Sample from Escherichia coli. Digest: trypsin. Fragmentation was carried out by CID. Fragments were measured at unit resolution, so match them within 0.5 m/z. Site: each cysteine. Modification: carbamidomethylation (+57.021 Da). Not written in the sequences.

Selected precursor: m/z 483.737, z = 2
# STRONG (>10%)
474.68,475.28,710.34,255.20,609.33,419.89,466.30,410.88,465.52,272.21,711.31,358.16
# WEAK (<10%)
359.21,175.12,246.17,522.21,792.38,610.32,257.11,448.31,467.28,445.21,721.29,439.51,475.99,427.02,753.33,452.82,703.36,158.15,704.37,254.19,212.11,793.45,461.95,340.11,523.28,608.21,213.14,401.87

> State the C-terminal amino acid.
Arginine (R).

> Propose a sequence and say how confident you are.
AGQTSM[Dioxidation]IAR [90%]

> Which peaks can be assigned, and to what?
158.15 (y1-NH3+); 175.12 (y1+); 246.17 (y2+); 257.11 (b3+); 340.11 (b4-H2O+); 358.16 (b4+); 359.21 (y3+); 410.88 (y7-H2O++); 419.89 (y7++); 445.21 (b5+); 448.31 (y8++); 474.68 (parent-H2O++); 522.21 (y4+); 523.28 (y4+ iso1); 608.21 (b6+); 609.33 (y5+); 610.32 (y5+ iso1); 703.36 (b7-H2O+); 710.34 (y6+); 711.31 (y6+ iso1); 721.29 (b7+); 792.38 (b8+); 793.45 (b8+ iso1)

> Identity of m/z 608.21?
The peak at m/z 608.21 belongs to b6+, i.e. the first 6 residues (AGQTSM), charge 1+.

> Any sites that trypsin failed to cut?
Count: 0.

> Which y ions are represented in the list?
y1, y2, y3, y4, y5, y6, y7 and y8.